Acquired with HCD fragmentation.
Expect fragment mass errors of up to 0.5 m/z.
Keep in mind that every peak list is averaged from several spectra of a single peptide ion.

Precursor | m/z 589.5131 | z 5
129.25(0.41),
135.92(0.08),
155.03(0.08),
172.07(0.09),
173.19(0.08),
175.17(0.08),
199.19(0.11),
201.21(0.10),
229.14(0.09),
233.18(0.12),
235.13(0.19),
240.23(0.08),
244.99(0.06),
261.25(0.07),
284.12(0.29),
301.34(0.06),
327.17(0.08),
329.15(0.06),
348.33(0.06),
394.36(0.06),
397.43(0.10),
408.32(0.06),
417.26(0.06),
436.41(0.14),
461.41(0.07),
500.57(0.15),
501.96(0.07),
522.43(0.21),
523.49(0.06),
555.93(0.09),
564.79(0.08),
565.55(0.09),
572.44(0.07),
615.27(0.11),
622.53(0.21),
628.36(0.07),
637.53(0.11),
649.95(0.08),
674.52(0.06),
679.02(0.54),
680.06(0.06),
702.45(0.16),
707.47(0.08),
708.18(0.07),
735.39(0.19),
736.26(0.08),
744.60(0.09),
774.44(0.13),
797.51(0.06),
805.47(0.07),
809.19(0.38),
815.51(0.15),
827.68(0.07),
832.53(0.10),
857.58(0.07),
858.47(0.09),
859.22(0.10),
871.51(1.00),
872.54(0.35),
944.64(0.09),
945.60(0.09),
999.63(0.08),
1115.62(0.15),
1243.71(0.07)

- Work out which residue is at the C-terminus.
  R, that is, arginine.

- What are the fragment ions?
  b_2-NH3	155.03
b_2	172.07
y_1	175.17
b_3-NH3	284.12
b_3	301.34
y_7^2	436.41
y_8^2	500.57
y_4	522.43
y_4 iso1	523.49
y_9^2	564.79
y_10^2	622.53
y_5	637.53
y_11^2	679.02
b_7-NH3	702.45
y_12^2	735.39
y_6	774.44
y_13^2	809.19
b_8-NH3	815.51
b_8	832.53
y_14^2 or y_22^3	858.47
y_7	871.51
y_7 iso1	872.54
y_8	999.63
b_11	1115.62
y_10	1243.71

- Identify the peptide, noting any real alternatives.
  GNEAPHIIPADIVFIIDEKPHDVFTR
Estimated confidence: 99%
Alternative assignments: none close

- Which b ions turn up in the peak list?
  b2, b3, b8 and b11.

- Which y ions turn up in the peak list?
  y1, y4, y5, y6, y7, y8, y9, y10, y11, y12 and y13.

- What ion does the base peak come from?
  At m/z 871.51: y_7, corresponding to the last 7 residues (PHDVFTR), charge 1+.